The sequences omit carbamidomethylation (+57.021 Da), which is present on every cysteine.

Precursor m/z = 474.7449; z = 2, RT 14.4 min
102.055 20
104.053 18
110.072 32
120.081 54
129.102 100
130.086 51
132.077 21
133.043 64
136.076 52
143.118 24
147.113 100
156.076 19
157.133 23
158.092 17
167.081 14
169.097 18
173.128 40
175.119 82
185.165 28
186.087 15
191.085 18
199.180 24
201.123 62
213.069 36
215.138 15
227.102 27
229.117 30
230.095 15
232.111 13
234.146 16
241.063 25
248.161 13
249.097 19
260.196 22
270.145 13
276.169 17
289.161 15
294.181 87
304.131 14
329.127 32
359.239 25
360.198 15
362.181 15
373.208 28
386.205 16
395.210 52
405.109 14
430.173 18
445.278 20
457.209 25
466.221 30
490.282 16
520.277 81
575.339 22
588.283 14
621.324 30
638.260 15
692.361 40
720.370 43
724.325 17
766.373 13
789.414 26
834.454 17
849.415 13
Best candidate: VETEMIAR
Confidence: 0.98
Modified residues: none
Molecular formula: C39H69N11O14S
Calculated monoisotopic mass: 947.4746 Da
Precursor mass error: +0.7 ppm
Intensity explained: 17%
Cleavages seen: 5 of 7
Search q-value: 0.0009
Residues whose order the peaks leave open: T3-E4, I6-A7
Annotated peaks:
- immonium E, 102.055
- immonium M, 104.053
- y1-NH3, 158.092
- y1, 175.119
- a2, 201.123
- b2, 229.117
- y3, 359.239
- y4, 490.282
- y6, 720.370
- y7, 849.415

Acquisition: The analysed material came from Arabidopsis thaliana. The sample: material: anthers; time: flower stage 12-15; genotype: wild type; extract: anti-FLAG immunoprecipitation. The proteins were cleaved with trypsin. How were the spectra acquired? On LTQ, using HCD.